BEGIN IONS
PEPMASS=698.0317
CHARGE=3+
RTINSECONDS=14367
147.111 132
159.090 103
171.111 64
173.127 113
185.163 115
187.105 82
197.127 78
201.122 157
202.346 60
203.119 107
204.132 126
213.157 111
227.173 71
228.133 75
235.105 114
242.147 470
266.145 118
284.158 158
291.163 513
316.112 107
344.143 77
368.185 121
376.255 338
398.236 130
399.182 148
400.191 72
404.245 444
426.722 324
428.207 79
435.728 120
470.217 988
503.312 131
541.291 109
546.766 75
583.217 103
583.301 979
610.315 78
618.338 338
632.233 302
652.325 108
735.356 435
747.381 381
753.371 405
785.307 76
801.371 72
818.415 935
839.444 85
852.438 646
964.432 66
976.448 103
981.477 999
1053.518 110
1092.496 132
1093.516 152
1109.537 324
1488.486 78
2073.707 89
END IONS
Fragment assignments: y1 147.111 | y2 204.132 | y3 291.163 | y4 404.245 | y5 503.312 | y6 618.338 | y7 747.381 | y8 818.415 | y9 981.477 | y10 1109.537 | b2 284.158 | b3 399.182 | b4 470.217 | b5 583.301 | y2-NH3 187.105 | b2-H2O 266.145 | b6-H2O 652.325 | b7-H2O 753.371 | b8-H2O 852.438 | internal LS-CO 173.127 | internal VL-CO 185.163 | internal LS 201.122 | internal VL 213.157 | internal YA 235.105 | internal LQ 242.147 | internal AED 316.112 | internal EDV 344.143 | internal QDAL 428.207
Peptide candidates:
  (+42.01)-IQDALSTVLQYAEDVLSGK [firm, 99%]
Modified residues: acetylation on the N-terminus | Molecular formula: C92H150N22O33 | Error: -0.1 ppm | Protein match: Eukaryotic translation initiation factor 3 subunit F (EIF3F, O00303) | Position in protein: 279-297 | Order not shown by the fragments: I1-Q2, S6-L9

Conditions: Organism of origin: Homo sapiens. The sample: material: cultured cells; medium: RPMI 1640 with 10% fetal calf serum. enzyme=trypsin. Method used for fragmentation: HCD.